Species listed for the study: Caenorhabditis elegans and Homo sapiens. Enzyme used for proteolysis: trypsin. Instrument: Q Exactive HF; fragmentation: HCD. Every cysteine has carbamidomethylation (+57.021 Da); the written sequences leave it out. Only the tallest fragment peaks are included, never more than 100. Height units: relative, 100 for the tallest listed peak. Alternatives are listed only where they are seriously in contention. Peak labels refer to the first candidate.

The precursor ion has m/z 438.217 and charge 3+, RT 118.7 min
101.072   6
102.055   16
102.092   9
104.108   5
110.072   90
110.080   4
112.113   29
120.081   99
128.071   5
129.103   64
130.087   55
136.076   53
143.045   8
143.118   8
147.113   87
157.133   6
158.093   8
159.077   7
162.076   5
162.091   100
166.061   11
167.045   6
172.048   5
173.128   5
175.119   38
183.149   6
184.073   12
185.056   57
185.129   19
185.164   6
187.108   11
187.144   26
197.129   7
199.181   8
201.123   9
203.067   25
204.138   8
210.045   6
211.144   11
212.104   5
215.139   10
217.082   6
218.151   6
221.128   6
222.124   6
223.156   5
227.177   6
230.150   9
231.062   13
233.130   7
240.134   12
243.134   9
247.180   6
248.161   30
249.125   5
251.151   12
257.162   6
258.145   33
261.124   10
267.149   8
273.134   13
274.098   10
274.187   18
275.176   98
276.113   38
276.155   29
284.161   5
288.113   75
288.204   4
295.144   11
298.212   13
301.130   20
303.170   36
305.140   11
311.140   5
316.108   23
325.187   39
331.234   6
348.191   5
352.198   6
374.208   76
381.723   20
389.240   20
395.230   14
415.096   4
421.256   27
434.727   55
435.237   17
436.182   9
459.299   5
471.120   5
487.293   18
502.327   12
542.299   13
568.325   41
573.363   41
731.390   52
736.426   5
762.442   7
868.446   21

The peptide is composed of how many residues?
The peptide is 10 residues long.

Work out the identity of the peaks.
Imm-F	120.081
Imm-H	110.072
y6++	434.727
Imm-Y	136.076
y5	731.390
y4	568.325
y1	175.119
y4-NH3++	276.155
y3	421.256
a2	203.067
y6	868.446
y2	274.187
b2	231.062
y1-NH3	158.093
y2-NH3	257.162
internal TIH	352.198

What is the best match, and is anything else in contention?
  DDTIHYFFVR 0.99

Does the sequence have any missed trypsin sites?
It has none.

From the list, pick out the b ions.
b2.

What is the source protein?
PH domain-containing protein (pkhm-2, A0A8S4QCL7, Caenorhabditis elegans), residues 685 to 694.

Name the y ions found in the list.
y1, y2, y3, y4, y5 and y6.